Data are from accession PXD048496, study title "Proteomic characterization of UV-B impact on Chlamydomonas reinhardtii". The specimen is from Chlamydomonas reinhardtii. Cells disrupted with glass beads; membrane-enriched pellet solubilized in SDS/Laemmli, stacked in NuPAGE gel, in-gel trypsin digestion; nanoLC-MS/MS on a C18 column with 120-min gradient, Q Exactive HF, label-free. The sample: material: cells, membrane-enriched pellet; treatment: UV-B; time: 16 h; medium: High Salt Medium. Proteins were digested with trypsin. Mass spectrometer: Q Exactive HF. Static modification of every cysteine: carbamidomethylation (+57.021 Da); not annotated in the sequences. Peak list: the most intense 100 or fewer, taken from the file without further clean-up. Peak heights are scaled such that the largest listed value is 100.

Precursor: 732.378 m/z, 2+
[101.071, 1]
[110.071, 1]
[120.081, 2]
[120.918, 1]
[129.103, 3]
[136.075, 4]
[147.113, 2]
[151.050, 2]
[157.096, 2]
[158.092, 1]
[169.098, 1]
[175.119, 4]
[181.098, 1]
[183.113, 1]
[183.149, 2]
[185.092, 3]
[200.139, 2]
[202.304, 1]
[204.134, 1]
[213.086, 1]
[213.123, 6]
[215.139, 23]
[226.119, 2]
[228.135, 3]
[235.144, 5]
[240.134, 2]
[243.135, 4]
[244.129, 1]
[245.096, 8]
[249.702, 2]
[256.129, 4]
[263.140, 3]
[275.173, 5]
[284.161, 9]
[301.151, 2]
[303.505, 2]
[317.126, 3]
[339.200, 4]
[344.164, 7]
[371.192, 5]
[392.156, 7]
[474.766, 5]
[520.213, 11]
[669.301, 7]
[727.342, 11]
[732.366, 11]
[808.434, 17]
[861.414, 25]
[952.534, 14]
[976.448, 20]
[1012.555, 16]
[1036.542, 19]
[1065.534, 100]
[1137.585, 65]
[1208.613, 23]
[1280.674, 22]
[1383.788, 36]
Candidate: SPAATDLASLFAGSR, 90%
Modified residues: none | Molecular formula: C63H102N18O22 | Calculated monoisotopic mass: 1462.7416 Da | Intensity explained: 23% | Bond coverage: 6 of 14 | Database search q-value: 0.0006 | Organism: Chlamydomonas reinhardtii | Observed mass: 1462.741 Da
Fragment assignments: 175.119 [y1] | 808.434 [y8] | 1036.542 [y10] | 1137.585 [y11] | 185.092 [b2] | 256.129 [b3] | 158.092 [y1-NH3] | 157.096 [a2] | 228.135 [a3] | 226.119 [int. AAT-H2O] | 240.134 [int. PAA] | 244.129 [int. AAT] | 120.081 [Imm-F]